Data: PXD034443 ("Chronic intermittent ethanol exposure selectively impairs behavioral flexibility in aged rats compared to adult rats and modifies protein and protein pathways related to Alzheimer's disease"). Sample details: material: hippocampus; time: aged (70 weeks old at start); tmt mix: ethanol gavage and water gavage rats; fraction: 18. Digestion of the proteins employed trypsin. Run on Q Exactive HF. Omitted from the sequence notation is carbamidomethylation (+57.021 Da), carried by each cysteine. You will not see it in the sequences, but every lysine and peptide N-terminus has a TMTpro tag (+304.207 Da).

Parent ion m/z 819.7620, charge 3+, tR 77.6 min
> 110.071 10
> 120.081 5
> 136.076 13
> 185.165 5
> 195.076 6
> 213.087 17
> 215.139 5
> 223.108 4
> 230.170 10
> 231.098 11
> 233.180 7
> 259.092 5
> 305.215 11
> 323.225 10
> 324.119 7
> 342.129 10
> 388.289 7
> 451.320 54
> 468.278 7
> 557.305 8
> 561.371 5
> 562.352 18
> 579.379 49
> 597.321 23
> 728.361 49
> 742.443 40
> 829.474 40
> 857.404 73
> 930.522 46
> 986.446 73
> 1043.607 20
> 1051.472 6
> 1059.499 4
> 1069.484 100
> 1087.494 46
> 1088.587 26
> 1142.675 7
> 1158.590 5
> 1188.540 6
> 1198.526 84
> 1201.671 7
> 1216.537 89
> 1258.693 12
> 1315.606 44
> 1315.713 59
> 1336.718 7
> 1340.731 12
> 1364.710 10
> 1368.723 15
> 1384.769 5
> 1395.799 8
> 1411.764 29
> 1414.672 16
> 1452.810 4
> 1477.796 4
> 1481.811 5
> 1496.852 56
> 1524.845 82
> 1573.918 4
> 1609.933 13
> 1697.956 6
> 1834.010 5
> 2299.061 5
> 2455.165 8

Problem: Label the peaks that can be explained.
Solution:
451.320 → y(1) +K
579.379 → y(2) +Q
742.443 → y(3) +Y
829.474 → y(4) +S
930.522 → y(5) +T
1043.607 → y(6) +I
1142.675 → y(7) +V
468.278 → b(1) +Y
597.321 → b(2) +E
728.361 → b(3) +M
857.404 → b(4) +E
986.446 → b(5) +E
1087.494 → b(6) +T
1216.537 → b(7) +E
1315.606 → b(8) +V
1414.672 → b(9) +V
561.371 → y(2)-H2O
562.352 → y(2)-NH3
1069.484 → b(6)-H2O
1198.526 → b(7)-H2O
1059.499 → a(6)
1188.540 → a(7)
213.087 → int ET-H2O
215.139 → int IT
231.098 → int ET
259.092 → int EE
136.076 → imm Y
305.215 → intact tag

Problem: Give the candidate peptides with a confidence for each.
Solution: YEMEETEVVITSYQK (almost certain, 99%)

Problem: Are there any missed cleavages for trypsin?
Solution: It has none.